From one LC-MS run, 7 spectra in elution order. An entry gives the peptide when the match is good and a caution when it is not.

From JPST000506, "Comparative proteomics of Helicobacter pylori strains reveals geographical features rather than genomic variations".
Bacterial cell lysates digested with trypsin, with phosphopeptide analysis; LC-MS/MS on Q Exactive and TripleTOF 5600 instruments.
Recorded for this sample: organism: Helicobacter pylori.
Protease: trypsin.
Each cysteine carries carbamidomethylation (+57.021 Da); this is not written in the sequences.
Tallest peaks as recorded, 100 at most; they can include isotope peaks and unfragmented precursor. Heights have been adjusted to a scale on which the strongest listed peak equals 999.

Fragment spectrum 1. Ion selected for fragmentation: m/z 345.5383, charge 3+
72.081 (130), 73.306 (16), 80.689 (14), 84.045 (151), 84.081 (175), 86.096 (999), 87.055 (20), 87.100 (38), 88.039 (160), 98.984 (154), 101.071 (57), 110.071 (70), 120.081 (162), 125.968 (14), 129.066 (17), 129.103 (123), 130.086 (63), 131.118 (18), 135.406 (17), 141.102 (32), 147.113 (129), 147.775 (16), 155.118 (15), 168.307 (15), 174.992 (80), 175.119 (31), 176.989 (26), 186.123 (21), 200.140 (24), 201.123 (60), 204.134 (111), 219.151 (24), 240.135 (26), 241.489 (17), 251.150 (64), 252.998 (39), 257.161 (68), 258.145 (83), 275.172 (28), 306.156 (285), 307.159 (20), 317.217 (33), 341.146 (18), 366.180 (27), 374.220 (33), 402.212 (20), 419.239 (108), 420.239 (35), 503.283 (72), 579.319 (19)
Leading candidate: no confident match
Observed mass: 1033.593 Da

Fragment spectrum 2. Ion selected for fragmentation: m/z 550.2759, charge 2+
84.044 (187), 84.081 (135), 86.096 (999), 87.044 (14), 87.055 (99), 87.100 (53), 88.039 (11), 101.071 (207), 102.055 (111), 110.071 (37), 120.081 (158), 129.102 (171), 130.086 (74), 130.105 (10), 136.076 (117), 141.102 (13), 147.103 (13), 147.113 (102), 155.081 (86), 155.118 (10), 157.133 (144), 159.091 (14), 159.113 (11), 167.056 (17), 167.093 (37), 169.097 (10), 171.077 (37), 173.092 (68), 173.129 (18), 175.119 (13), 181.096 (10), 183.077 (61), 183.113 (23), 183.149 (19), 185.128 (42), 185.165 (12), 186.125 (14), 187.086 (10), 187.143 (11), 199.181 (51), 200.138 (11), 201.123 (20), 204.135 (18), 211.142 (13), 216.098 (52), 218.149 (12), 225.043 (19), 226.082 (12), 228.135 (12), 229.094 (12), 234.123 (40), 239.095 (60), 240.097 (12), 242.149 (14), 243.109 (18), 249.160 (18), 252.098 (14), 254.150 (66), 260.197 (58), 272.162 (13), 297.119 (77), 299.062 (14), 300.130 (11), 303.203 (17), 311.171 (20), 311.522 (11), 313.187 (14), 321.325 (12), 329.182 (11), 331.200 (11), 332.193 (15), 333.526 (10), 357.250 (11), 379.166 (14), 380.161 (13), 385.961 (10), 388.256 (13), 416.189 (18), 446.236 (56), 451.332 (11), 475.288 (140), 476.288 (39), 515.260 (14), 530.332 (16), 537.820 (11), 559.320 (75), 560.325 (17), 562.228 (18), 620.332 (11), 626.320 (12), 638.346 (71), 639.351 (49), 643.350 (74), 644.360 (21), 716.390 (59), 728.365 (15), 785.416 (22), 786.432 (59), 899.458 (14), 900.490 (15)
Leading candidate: EANFYSQLK
Confidence: high
Competing matches: -
Modifications: none
Formula: C50H74N12O16
Observed mass: 1098.537 Da
Order not shown by the fragments: E1-A2
Marked peaks:
86.096 → L/I immonium
101.071 → Q immonium
84.044 → E-H2O immonium
129.102 → y1-H2O
120.081 → F immonium
475.288 → y4
84.081 → K-NH3 immonium
136.076 → Y immonium
102.055 → a1
147.113 → y1
87.055 → N immonium
297.119 → b3-H2O
130.086 → y1-NH3
638.346 → y5
173.092 → a2
183.077 → b2-H2O
260.197 → y2
87.100 → L/I immonium M+1
216.098 → SQ internal
639.351 → y5 M+1
476.288 → y4 M+1
785.416 → y6
311.171 → SQL-H2O internal
899.458 → y7
242.149 → QL internal
388.256 → y3
329.182 → SQL internal
130.105 → y1-H2O M+1

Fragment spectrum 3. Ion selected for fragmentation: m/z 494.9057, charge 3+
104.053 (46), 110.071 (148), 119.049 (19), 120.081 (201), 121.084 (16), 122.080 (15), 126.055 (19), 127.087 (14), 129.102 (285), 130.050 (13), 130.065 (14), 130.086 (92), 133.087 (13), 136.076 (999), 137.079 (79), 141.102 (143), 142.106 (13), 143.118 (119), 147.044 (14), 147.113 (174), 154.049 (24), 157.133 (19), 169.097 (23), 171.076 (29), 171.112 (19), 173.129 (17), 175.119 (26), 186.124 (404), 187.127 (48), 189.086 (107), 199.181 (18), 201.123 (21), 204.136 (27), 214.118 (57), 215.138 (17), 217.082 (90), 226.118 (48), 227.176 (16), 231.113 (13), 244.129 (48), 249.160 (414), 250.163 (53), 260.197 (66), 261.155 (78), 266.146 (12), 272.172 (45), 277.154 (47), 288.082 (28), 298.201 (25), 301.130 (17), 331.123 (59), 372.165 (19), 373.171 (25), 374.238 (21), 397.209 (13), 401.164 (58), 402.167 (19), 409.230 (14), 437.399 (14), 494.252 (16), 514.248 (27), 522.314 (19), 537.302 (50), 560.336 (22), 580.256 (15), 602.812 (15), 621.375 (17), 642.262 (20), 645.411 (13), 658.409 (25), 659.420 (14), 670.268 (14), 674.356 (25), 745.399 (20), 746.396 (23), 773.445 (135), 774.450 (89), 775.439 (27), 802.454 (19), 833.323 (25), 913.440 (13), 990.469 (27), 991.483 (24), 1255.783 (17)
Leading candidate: YISENMAHYINK
Confidence: high
Competing matches: -
Modifications: none
Formula: C66H99N17O20S
Observed mass: 1481.695 Da
Order not shown by the fragments: Y1-I2, S3-E4, N5-M6
Marked peaks:
136.076 → Y immonium
249.160 → a2
129.102 → y1-H2O
147.113 → y1
110.071 → H immonium
189.086 → SE-CO internal
130.086 → y1-NH3
217.082 → SE internal
137.079 → Y immonium M+1
261.155 → y2
331.123 → SEN internal
250.163 → a2 M+1
537.302 → y4
244.129 → y2-NH3
277.154 → b2
104.053 → M immonium
990.469 → y8
674.356 → y5
201.123 → IS internal
374.238 → y3
745.399 → y6
372.165 → AHY internal
173.129 → IS-CO internal
301.130 → HY internal

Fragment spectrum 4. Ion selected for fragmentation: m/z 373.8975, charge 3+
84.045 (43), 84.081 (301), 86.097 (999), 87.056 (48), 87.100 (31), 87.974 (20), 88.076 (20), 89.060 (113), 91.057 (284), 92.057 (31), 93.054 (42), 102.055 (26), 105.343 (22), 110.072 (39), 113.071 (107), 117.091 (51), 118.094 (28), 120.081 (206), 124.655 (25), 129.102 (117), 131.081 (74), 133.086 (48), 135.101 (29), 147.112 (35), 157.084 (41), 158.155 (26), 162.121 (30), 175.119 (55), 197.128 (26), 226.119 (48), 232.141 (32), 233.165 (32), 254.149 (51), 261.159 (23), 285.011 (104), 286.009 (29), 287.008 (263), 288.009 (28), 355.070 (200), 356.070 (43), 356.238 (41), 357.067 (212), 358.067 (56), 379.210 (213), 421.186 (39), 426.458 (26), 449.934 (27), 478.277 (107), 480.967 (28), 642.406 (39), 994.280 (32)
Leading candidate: KRLPFVFGR
Confidence: medium
Competing matches: -
Observed mass: 1118.671 Da
Marked peaks:
86.097 → L/I immonium
84.081 → K-NH3 immonium
379.210 → y3
120.081 → F immonium
478.277 → y4
175.119 → y1
642.406 → b5
232.141 → y2
87.100 → L/I immonium M+1

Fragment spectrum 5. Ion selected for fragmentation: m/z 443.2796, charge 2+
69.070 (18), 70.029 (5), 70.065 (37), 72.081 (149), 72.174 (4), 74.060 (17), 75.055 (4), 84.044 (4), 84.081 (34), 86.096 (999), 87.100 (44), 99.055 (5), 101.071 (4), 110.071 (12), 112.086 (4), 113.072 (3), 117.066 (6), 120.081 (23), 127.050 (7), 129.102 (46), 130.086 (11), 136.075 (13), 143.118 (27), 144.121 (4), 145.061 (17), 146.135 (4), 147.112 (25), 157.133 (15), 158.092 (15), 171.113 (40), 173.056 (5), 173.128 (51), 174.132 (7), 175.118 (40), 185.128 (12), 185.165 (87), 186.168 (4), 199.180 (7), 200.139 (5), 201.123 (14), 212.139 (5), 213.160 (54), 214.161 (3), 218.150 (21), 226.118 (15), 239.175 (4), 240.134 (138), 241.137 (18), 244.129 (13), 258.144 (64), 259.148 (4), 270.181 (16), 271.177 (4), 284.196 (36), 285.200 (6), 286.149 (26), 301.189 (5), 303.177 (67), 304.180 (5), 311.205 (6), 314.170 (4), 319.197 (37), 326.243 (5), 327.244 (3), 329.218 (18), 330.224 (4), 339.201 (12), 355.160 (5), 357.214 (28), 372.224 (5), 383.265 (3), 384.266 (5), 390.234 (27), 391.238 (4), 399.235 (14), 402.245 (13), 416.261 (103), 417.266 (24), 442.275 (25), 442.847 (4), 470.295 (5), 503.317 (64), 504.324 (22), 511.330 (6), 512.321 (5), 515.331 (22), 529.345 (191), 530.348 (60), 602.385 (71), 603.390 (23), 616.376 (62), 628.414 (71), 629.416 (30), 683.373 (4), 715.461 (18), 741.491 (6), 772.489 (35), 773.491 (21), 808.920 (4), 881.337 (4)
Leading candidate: unknown
Observed mass: 884.545 Da

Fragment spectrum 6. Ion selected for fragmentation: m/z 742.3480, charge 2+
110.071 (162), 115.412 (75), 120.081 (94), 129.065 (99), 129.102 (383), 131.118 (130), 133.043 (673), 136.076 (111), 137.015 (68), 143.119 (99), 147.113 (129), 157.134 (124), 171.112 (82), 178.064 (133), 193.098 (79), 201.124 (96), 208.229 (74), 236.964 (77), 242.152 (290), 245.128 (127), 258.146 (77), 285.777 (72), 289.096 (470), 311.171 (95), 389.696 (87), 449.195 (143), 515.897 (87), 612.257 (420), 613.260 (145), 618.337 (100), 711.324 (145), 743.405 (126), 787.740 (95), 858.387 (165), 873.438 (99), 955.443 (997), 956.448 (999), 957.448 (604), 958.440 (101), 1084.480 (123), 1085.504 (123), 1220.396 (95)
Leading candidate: unidentified
Observed mass: 1482.681 Da

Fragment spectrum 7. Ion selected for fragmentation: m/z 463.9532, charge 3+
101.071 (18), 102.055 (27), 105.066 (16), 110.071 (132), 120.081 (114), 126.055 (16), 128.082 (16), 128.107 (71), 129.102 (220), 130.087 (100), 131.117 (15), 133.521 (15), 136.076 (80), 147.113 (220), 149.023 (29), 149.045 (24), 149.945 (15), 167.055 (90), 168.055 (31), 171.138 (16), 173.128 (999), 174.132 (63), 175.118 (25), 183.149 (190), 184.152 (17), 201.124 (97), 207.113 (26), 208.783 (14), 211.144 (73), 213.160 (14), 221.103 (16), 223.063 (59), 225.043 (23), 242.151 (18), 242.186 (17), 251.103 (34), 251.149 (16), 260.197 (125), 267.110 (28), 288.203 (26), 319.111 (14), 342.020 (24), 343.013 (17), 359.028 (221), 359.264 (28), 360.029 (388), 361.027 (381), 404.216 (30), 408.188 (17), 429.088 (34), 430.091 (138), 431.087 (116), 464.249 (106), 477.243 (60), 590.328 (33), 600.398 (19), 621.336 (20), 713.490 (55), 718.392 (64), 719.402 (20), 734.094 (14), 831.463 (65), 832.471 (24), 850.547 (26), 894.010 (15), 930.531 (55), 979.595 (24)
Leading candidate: SIPLEHLQIVLK
Confidence: high
Competing matches: -
Modifications: none
Formula: C65H112N16O17
Observed mass: 1388.838 Da
Order not shown by the fragments: S1-I2, P3-L4, Q8-I9
Marked peaks:
173.128 → a2
147.113 → y1
129.102 → y1-H2O
110.071 → H immonium
260.197 → y2
130.087 → y1-NH3
201.124 → b2
718.392 → PLEHLQ internal
174.132 → a2 M+1
477.243 → PLEH internal
713.490 → y6
590.328 → PLEHL internal
359.264 → y3
102.055 → E immonium
850.547 → y7
979.595 → y8
719.402 → PLEHLQ internal M+1
600.398 → y5
101.071 → Q immonium
242.186 → y2-H2O